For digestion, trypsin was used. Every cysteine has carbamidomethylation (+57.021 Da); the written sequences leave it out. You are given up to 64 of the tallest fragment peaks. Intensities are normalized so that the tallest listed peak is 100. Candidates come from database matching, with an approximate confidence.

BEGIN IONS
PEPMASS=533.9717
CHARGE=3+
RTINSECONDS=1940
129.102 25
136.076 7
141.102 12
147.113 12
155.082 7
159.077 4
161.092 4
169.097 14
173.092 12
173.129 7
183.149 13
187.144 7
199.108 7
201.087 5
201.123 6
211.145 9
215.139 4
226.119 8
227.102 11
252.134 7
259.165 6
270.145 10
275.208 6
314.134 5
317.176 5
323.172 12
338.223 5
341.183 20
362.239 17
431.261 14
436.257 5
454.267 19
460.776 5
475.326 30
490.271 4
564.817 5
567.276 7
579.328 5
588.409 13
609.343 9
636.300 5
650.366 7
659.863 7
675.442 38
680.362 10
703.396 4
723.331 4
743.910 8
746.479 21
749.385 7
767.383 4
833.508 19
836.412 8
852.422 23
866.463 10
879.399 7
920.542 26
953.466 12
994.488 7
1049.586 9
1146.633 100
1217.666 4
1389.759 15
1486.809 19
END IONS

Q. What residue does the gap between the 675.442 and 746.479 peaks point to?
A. The interval measures 71.037 and matches alanine (A), residue mass 71.037.

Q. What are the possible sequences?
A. LPATAPESSASILSKK, 99%

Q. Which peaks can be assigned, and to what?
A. 147.113 (y1 +K), 275.208 (y2 +K), 362.239 (y3 +S), 475.326 (y4 +L), 588.409 (y5 +I), 675.442 (y6 +S), 338.223 (y6²⁺), 746.479 (y7 +A), 833.508 (y8 +S), 920.542 (y9 +S), 460.776 (y9²⁺), 1049.586 (y10 +E), 1146.633 (y11 +P), 1217.666 (y12 +A), 609.343 (y12²⁺), 659.863 (y13²⁺ +T), 1389.759 (y14 +A), 1486.809 (y15 +P), 743.910 (y15²⁺), 211.145 (b2 +LP), 454.267 (b5 +ATA), 680.362 (b7 +PE), 129.102 (y1-H2O), 564.817 (y11-H2O²⁺), 436.257 (b5-H2O), 749.385 (b8-H2O), 836.412 (b9-H2O), 994.488 (b11-H2O), 183.149 (a2), 141.102 (int. PA-CO), 155.082 (int. AT-H2O), 159.077 (int. SA), 169.097 (int. PA), 173.092 (int. AT), 173.129 (int. SI-CO), 199.108 (int. PE-CO), 201.123 (int. SI), 227.102 (int. PE), 252.134 (int. PAT-H2O), 270.145 (int. PAT), 314.134 (int. PES), 341.183 (int. PATA), 567.276 (int. PATAPE)

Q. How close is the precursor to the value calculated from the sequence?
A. The calculated m/z comes out at 533.9699, for an error of +3.3 ppm.